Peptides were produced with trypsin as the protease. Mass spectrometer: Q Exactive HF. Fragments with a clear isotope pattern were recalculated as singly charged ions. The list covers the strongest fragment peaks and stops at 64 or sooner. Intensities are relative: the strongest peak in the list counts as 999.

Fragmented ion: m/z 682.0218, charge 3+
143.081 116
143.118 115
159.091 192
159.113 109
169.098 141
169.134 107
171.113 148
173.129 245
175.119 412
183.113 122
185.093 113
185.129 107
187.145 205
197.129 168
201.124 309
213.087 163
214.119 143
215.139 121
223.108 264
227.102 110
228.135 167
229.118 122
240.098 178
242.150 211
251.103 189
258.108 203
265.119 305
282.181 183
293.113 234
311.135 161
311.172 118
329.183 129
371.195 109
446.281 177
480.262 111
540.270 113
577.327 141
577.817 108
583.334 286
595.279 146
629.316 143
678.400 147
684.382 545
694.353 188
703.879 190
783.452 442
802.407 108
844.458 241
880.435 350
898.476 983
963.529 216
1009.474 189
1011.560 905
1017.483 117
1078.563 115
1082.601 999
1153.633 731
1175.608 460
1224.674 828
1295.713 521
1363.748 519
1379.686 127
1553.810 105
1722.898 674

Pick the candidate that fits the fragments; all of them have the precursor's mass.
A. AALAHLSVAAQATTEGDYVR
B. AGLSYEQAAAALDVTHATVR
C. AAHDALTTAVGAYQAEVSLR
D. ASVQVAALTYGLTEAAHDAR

Candidate B: AGLSYEQAAAALDVTHATVR.

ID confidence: 0.99
Explained peaks:
175.119: y1+
583.334: y5+
684.382: y6+
783.452: y7+
898.476: y8+
1011.560: y9+
1082.601: y10+
1153.633: y11+
577.327: y11++
1224.674: y12+
1295.713: y13+
242.150: b3+
329.183: b4+
703.879: y14-NH3++
311.172: b4-H2O+
143.081: int AA
143.118: int GL-CO
171.113: int GL
173.129: int LS-CO
183.113: int LS-H2O
185.129: int AL
201.124: int LS
214.119: int AAA
223.108: int SY-CO
229.118: int LD
240.098: int EQ-H2O
251.103: int SY
258.108: int EQ
265.119: int YE-CO
293.113: int YE
371.195: int AALD